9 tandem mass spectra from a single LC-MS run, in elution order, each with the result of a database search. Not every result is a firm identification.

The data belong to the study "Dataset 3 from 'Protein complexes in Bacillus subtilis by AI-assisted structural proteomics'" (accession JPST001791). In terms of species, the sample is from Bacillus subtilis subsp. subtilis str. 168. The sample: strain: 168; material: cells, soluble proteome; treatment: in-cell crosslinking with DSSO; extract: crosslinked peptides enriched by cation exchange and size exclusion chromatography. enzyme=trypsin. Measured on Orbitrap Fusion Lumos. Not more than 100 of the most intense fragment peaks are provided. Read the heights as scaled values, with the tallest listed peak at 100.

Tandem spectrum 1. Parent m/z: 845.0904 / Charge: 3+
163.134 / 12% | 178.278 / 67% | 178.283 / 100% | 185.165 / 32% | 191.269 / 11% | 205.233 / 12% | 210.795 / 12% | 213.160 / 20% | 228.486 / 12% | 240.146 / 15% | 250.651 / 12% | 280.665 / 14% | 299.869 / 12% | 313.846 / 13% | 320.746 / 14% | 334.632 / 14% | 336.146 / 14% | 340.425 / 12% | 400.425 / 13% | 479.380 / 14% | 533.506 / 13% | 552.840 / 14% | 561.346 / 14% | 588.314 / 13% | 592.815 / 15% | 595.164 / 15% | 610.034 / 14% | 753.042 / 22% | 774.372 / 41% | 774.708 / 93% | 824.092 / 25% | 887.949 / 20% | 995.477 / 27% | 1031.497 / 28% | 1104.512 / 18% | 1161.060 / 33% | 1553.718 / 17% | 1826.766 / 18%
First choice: LVTETLDNNPQSIEDFKNGKDR
Match probability: 60%
Annotation:
  995.477 y17^2+
  1161.060 y20^2+
  774.372 y20^3+
  213.160 b2
  185.165 a2
  774.708 y20^3+ isotope

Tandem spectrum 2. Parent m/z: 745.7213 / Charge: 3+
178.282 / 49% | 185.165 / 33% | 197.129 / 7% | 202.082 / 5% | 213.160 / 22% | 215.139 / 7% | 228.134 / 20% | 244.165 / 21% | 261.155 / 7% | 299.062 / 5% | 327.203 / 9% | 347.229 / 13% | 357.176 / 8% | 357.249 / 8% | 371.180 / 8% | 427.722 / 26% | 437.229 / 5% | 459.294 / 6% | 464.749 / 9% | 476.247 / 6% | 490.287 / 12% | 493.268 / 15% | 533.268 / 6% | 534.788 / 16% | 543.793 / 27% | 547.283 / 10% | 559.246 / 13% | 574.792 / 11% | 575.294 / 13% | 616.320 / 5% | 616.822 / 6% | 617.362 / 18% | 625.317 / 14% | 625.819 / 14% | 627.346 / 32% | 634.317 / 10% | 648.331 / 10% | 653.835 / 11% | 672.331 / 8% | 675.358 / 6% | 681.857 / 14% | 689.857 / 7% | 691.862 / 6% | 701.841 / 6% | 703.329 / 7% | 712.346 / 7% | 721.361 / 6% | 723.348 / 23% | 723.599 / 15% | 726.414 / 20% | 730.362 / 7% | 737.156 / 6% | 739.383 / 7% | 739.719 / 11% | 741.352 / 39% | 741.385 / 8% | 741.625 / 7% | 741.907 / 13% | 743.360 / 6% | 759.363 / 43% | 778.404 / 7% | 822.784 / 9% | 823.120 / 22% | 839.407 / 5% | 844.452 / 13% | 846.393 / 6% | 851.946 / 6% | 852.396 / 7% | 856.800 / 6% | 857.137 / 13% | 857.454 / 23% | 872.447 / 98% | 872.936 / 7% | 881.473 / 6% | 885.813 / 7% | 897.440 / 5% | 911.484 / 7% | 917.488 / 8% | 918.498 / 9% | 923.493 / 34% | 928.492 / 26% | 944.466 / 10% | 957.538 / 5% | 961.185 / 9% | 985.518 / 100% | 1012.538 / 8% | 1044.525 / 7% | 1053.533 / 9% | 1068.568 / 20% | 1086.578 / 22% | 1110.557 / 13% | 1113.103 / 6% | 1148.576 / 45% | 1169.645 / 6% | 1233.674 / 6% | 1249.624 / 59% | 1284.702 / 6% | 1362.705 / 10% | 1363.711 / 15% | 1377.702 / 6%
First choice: not identified

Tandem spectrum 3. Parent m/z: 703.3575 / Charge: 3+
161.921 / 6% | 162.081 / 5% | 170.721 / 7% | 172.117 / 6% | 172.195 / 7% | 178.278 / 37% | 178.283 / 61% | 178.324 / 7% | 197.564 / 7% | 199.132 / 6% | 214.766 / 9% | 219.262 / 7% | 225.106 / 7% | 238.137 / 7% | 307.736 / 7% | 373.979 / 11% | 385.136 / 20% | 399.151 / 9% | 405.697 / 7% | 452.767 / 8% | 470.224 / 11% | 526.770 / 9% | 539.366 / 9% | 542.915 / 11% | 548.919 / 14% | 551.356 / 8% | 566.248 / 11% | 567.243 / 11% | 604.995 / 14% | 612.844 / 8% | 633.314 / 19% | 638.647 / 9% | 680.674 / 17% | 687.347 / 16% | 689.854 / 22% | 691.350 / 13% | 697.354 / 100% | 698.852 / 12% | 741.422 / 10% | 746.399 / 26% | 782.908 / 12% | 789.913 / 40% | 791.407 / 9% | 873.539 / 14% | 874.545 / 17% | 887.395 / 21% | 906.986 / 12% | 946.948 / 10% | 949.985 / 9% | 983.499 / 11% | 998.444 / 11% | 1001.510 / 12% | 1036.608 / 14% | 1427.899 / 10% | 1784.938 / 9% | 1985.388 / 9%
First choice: no reliable match

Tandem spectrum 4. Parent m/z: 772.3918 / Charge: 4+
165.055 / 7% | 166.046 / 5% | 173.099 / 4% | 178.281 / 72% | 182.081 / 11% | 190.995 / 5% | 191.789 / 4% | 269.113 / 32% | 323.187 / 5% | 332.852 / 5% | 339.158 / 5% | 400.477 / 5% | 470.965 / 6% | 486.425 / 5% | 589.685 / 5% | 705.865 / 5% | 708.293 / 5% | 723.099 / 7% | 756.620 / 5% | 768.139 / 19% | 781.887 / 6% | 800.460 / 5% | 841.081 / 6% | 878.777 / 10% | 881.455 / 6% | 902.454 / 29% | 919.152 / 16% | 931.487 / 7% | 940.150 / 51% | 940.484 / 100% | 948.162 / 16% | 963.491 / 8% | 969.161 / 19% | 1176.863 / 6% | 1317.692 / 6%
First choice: unassigned

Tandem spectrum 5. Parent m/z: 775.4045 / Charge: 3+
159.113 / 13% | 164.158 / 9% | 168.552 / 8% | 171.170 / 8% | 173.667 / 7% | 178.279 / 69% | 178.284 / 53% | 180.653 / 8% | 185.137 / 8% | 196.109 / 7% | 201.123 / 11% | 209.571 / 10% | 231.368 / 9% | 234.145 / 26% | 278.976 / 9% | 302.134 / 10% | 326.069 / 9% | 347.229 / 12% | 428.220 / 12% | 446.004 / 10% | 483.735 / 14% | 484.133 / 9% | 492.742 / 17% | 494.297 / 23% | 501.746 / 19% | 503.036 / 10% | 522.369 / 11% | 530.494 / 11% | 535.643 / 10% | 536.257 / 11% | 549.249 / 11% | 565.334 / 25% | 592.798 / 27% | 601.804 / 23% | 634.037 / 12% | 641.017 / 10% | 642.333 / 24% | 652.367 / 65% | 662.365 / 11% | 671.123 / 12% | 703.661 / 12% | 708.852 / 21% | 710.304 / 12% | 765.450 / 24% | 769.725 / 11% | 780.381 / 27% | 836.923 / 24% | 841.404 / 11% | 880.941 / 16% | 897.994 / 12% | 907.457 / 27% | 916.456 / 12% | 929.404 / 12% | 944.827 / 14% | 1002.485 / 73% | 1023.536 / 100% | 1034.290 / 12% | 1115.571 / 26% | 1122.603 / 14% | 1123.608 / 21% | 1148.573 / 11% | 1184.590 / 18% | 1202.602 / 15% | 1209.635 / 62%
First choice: none found

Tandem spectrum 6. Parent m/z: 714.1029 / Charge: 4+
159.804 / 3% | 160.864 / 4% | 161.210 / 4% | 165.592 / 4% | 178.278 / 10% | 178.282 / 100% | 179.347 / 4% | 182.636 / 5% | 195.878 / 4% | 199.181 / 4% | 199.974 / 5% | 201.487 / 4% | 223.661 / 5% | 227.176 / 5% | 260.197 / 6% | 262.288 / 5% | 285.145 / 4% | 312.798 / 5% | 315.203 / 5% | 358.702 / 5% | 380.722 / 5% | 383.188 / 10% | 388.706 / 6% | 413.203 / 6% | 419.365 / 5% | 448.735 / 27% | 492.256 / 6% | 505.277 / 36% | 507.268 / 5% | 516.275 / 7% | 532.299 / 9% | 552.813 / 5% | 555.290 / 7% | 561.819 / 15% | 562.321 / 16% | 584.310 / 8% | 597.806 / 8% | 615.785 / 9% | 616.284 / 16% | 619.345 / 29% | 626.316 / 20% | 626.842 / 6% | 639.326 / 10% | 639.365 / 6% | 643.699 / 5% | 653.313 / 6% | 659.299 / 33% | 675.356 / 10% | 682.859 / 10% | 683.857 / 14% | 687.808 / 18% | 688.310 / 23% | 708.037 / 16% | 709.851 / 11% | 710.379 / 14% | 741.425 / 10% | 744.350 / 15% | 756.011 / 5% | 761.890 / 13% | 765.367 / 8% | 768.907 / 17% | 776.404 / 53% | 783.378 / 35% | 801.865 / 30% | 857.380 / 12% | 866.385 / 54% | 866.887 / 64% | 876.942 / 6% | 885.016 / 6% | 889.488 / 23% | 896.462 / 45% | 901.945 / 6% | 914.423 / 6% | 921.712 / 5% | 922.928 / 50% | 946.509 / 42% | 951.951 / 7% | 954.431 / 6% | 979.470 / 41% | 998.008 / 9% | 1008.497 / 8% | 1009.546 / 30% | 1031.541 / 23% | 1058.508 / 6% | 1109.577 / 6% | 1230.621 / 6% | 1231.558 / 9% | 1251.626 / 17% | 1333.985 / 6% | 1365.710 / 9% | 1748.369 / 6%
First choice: unidentified

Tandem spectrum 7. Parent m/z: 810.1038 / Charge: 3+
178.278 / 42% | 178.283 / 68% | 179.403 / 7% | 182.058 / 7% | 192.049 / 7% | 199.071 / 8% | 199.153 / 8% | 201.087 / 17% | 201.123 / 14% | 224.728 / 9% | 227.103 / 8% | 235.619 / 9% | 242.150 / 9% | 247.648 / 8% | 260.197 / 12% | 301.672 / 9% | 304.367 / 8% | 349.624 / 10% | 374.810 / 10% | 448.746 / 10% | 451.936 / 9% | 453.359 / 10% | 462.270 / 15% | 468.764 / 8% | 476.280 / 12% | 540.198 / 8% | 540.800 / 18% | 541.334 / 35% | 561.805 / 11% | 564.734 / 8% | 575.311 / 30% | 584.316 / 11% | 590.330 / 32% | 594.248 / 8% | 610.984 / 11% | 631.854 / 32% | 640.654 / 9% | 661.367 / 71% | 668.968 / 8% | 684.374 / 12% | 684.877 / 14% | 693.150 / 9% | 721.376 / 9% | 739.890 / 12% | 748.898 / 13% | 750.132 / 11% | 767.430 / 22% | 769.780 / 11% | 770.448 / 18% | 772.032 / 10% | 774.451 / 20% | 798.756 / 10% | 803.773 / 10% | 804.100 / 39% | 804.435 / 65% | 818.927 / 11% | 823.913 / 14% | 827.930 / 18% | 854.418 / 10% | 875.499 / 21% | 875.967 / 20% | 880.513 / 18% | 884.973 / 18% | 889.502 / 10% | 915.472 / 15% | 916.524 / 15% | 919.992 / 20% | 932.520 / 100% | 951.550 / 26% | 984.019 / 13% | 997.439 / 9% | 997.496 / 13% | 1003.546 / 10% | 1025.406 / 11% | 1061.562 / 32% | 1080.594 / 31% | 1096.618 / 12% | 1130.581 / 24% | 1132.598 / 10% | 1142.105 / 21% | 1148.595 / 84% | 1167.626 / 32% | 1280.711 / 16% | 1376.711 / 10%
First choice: not identified

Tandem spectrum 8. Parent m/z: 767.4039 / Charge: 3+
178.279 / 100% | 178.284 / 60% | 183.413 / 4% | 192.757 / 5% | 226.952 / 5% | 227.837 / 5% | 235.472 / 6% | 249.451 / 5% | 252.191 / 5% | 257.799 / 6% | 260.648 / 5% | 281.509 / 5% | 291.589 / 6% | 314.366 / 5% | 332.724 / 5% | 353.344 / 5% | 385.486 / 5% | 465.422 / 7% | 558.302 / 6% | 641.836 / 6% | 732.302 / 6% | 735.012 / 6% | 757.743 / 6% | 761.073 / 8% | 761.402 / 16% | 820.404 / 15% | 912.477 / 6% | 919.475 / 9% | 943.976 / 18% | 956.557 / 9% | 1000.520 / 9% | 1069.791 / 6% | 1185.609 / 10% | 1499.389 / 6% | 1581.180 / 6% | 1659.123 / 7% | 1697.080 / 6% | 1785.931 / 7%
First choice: no confident match

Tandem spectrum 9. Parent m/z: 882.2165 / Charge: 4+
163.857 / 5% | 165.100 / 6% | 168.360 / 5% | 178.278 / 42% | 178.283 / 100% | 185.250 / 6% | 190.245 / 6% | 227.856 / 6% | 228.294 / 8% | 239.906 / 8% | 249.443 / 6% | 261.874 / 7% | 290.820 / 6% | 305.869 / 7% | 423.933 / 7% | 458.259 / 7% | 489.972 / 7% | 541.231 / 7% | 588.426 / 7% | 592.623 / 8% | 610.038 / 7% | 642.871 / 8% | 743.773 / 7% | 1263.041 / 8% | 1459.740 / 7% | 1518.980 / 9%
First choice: no peptide assigned